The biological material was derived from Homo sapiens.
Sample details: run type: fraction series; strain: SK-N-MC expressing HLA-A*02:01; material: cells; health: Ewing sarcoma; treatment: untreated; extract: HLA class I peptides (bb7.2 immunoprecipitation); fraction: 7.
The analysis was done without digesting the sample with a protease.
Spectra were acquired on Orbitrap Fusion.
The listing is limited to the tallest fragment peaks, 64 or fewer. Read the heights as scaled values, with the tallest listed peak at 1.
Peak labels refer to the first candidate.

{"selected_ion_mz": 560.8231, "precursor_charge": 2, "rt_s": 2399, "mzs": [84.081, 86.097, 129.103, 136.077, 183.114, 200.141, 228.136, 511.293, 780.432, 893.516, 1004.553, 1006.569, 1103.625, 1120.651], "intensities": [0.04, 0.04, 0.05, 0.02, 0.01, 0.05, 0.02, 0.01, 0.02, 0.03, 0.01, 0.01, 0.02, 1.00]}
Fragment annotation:
m/z 84.081: immonium K-NH3
m/z 86.097: immonium L/I
m/z 136.077: immonium Y
m/z 200.141: a2
m/z 228.136: b2
m/z 780.432: y6
m/z 893.516: y7
Matches:
1. NLLKKEYNV - low
2. NLLSVAYKNV - very low
Observed mass: 1119.632 Da